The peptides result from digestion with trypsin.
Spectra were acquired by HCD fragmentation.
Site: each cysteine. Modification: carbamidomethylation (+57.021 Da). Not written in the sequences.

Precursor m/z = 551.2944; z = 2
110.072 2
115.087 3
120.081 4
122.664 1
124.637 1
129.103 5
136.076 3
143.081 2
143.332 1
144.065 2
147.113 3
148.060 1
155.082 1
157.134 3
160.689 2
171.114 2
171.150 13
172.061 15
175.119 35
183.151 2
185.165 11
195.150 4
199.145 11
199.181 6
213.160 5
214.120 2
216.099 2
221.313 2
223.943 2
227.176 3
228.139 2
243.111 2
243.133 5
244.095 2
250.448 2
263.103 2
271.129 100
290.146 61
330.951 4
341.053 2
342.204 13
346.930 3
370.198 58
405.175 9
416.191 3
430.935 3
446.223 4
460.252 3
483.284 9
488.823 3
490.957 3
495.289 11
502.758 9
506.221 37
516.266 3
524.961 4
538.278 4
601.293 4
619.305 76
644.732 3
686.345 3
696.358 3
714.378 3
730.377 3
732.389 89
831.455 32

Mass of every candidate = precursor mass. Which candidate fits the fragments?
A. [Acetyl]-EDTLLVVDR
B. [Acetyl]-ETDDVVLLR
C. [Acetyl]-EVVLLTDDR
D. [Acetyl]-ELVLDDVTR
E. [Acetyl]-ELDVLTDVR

[Acetyl]-EVVLLTDDR (C). The number of matched b and y ions is 3 for A, 2 for B, 11 for C, 2 for D and 2 for E.

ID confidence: 0.99
What each peak is: b(2) 271.129, y(6) 732.389, y(5) 619.305, y(2) 290.146, b(3) 370.198, y(4) 506.221, y(1) 175.119, y(7) 831.455, b(1) 172.061, a(3) 342.204, int. VV-CO 171.150, int. VV 199.145, int. VL-CO 185.165, y(3) 405.175, b(4) 483.284, int. LL-CO 199.181, int. VL 213.160, a(2) 243.133, y(5)-H2O 601.293, y(6)-H2O 714.378, int. LL 227.176, a(1) 144.065